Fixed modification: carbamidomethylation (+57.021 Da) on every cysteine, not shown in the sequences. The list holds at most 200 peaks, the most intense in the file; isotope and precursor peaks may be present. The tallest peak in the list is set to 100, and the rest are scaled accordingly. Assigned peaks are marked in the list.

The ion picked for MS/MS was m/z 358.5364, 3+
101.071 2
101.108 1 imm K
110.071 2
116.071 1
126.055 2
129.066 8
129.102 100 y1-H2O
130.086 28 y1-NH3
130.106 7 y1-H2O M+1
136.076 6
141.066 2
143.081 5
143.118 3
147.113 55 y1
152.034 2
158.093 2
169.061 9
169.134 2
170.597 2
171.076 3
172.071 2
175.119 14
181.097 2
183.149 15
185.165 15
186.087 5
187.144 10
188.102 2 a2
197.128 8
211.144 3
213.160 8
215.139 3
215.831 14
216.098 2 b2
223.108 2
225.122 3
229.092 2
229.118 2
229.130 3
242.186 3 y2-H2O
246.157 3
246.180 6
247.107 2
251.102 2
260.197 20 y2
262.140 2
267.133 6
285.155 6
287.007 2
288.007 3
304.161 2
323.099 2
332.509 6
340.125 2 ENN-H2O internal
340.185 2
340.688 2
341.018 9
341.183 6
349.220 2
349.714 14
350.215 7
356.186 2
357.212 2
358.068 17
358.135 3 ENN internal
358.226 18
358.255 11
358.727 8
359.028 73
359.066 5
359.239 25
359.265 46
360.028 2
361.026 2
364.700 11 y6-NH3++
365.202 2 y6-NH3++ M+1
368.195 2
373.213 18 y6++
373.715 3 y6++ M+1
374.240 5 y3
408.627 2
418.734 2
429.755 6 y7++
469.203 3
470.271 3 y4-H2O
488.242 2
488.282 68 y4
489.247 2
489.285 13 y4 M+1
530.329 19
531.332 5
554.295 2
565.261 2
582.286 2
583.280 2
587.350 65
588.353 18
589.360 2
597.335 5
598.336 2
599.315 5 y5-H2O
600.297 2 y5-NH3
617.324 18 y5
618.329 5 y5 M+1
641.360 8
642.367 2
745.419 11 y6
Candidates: {"NTLKENNIK": 0.99}
Modified residues: none
Chemical formula: C45H80N14O16
Calculated mass: 1072.5877 Da
Backbone bonds with an ion: 7 of 8
From protein: Threonine synthase (thrC, B9L5S6)
Position in protein: 215-223
Precursor neutral mass: 1072.587 Da

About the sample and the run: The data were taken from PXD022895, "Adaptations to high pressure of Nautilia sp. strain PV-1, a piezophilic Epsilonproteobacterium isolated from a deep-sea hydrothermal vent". The sample was taken from Nautilia sp. PV-1. Sample details: strain: PV-1; material: cells; genome: NZ_CP026530. Digested with trypsin. The peptides were measured on Q Exactive HF.